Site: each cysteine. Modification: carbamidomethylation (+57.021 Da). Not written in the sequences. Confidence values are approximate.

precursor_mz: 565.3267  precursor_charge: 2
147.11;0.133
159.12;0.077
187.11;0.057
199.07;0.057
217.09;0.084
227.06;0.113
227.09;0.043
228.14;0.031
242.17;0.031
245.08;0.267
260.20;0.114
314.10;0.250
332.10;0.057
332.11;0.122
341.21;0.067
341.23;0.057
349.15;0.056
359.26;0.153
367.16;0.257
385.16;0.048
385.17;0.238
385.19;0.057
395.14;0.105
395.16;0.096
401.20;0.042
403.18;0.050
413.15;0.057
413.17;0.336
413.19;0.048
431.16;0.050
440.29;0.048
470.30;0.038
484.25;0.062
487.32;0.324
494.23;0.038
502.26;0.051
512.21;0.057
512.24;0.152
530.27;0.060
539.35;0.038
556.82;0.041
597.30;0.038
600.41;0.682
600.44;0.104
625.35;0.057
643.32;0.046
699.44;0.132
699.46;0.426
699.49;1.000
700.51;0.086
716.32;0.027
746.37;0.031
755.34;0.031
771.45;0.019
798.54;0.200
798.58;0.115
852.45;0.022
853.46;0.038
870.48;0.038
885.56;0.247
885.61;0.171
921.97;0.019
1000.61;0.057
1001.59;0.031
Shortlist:
- EDSVVIQVLK: very strong
Calculated monoisotopic mass: 1128.6390 Da; Precursor error: -0.2 ppm; Intensity explained: 63%; Bonds covered: 9 of 9; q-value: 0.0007; Species: Opisthorchis viverrini; Precursor neutral mass: 1128.639 Da
Assignments:
147.11;0.133 <y1>
159.12;0.077 <?>
187.11;0.057 <int SV>
199.07;0.057 <?>
217.09;0.084 <a2>
227.06;0.113 <b2-H2O>
227.09;0.043 <?>
228.14;0.031 <int QV>
242.17;0.031 <?>
245.08;0.267 <b2>
260.20;0.114 <y2>
314.10;0.250 <b3-H2O>
332.10;0.057 <?>
332.11;0.122 <b3>
341.21;0.067 <?>
341.23;0.057 <?>
349.15;0.056 <?>
359.26;0.153 <y3>
367.16;0.257 <?>
385.16;0.048 <?>
385.17;0.238 <?>
385.19;0.057 <?>
395.14;0.105 <?>
395.16;0.096 <?>
401.20;0.042 <int DSVV>
403.18;0.050 <a4>
413.15;0.057 <?>
413.17;0.336 <b4-H2O>
413.19;0.048 <?>
431.16;0.050 <b4>
440.29;0.048 <int VVIQ>
470.30;0.038 <y4-NH3>
484.25;0.062 <?>
487.32;0.324 <y4>
494.23;0.038 <?>
502.26;0.051 <?>
512.21;0.057 <?>
512.24;0.152 <b5-H2O>
530.27;0.060 <?>
539.35;0.038 <?>
556.82;0.041 <p-NH3++>
597.30;0.038 <?>
600.41;0.682 <y5>
600.44;0.104 <?>
625.35;0.057 <?>
643.32;0.046 <b6>
699.44;0.132 <?>
699.46;0.426 <?>
699.49;1.000 <y6>
700.51;0.086 <y6 M+1>
716.32;0.027 <?>
746.37;0.031 <?>
755.34;0.031 <?>
771.45;0.019 <?>
798.54;0.200 <y7>
798.58;0.115 <?>
852.45;0.022 <b8-H2O>
853.46;0.038 <b8-NH3>
870.48;0.038 <b8>
885.56;0.247 <y8>
885.61;0.171 <?>
921.97;0.019 <?>
1000.61;0.057 <y9>
1001.59;0.031 <?>

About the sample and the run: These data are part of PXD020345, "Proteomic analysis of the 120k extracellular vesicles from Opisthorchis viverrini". The analysed material came from Opisthorchis viverrini. Sample conditions: material: 120k extracellular vesicles from adult worm excretory/secretory products; medium: RPMI 1640 with 1% glucose; extract: intravesicular cargo proteins (sonication release); fraction: gel slice 2. Protease for the digest: trypsin. Run on TripleTOF 6600.